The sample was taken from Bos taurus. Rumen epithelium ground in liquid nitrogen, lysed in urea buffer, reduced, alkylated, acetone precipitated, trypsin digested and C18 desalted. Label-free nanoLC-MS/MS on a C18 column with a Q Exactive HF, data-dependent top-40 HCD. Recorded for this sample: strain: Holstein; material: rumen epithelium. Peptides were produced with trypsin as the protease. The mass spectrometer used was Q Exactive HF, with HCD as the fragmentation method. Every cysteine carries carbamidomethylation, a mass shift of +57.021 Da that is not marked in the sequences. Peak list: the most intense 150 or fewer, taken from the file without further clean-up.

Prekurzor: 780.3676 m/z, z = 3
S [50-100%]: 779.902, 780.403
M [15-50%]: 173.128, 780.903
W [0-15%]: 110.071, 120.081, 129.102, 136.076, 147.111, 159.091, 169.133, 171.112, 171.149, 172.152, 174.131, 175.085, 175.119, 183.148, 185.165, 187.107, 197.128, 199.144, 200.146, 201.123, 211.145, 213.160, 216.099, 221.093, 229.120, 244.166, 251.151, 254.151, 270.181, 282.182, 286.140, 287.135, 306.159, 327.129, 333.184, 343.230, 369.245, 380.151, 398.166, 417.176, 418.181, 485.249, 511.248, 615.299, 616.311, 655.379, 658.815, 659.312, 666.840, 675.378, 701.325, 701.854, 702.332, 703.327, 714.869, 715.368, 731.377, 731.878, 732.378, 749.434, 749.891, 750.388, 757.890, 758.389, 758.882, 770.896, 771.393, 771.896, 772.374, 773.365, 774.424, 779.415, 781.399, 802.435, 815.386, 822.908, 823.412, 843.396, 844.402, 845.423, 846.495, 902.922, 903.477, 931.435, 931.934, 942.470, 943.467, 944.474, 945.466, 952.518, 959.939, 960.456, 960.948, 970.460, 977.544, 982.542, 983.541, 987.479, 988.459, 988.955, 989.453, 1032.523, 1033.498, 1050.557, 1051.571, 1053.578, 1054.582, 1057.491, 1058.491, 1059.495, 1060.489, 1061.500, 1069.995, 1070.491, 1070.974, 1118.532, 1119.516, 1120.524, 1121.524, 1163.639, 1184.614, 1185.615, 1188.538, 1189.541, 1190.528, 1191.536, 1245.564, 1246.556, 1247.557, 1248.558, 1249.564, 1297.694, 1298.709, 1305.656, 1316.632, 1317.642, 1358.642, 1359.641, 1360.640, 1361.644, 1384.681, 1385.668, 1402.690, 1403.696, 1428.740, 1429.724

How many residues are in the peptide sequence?
22 amino acid residues.

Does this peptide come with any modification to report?
No.

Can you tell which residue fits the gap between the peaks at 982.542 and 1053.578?
A gap of 71.036 fits alanine (A), residue mass 71.037.

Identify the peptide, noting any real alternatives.
TVYGGGCSEMLMAHAVTQLASR (0.99)

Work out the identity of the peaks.
175.119 y1; 333.184 y3; 675.378 y6; 982.542 y9; 1053.578 y10; 1184.614 y11; 1297.694 y12; 1428.740 y13; 714.869 y13++; 822.908 y15++; 902.922 y16++; 931.435 y17++; 959.939 y18++; 988.459 y19++; 1069.995 y20++; 1119.516 y21++; 201.123 b2; 770.896 y14-NH3++; 173.128 a2; 110.071 immonium H; 136.076 immonium Y; 174.131 a2 isotope; 715.368 y13++ isotope; 823.412 y15++ isotope; 931.934 y17++ isotope; 983.541 y9 isotope; 988.955 y19++ isotope; 989.453 y19++ 2nd isotope; 1054.582 y10 isotope; 1070.491 y20++ isotope; 1185.615 y11 isotope

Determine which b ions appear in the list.
b2.

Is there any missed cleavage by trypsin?
None were missed.

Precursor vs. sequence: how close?
The deviation from the calculated m/z of 780.3695 is -2.5 ppm.